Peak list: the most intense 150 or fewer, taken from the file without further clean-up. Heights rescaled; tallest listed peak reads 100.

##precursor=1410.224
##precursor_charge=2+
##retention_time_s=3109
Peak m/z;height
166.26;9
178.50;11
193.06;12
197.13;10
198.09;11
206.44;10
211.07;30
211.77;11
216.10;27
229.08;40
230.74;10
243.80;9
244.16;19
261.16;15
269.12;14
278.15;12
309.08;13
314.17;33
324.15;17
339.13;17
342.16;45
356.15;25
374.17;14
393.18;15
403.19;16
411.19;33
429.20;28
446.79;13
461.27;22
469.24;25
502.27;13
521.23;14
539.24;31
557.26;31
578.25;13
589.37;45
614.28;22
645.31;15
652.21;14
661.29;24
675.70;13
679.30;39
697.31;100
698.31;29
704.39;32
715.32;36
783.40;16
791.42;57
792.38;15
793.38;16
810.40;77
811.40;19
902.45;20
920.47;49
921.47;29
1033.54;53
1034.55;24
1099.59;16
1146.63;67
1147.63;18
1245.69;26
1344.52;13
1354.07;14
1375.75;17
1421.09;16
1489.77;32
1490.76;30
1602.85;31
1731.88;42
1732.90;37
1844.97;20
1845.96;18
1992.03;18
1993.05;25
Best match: (+42.01)-EGISQGTLFIEIDEVLLESDKTNVK - 90%
Mods: acetylation on the N-terminus; Formula: C124H203N29O45; Calculated mass: 2818.4488 Da; Explained intensity: 72%; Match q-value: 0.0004; Protein match: 4Fe-4S ferredoxin, iron-sulfur binding domain protein (Fjoh_2539, A5FGW2); Position in protein: 424-448; Neutral mass: 2818.433 Da; Order not shown by the fragments: E1-G2, D13-E14, T22-K25
Marked peaks: 461.27 y4, 589.37 y5, 704.39 y6, 791.42 y7, 920.47 y8, 1033.54 y9, 1146.63 y10, 1245.69 y11, 1489.77 y13, 1602.85 y14, 1731.88 y15, 1844.97 y16, 1992.03 y17, 229.08 b2, 342.16 b3, 429.20 b4, 557.26 b5, 614.28 b6, 715.32 b7, 902.45 y8-H2O, 211.07 b2-H2O, 324.15 b3-H2O, 411.19 b4-H2O, 539.24 b5-H2O, 697.31 b7-H2O, 810.40 b8-H2O, 314.17 a3, 198.09 int SQ-H2O, 216.10 int SQ, 261.16 int LF, 374.17 int SQGT, 698.31 b7-H2O iso1, 811.40 b8-H2O iso1, 921.47 y8 iso1, 1034.55 y9 iso1, 1147.63 y10 iso1, 1490.76 y13 iso1, 1732.90 y15 iso1, 1845.96 y16 iso1, 1993.05 y17 iso1

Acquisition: Sample species: Flavobacterium johnsoniae UW101. The sample: strain: UW101; material: soluble fraction; extract: SDS-PAGE gel bands, trypsin digest. The digesting enzyme was trypsin. Which instrument? Orbitrap Fusion Lumos.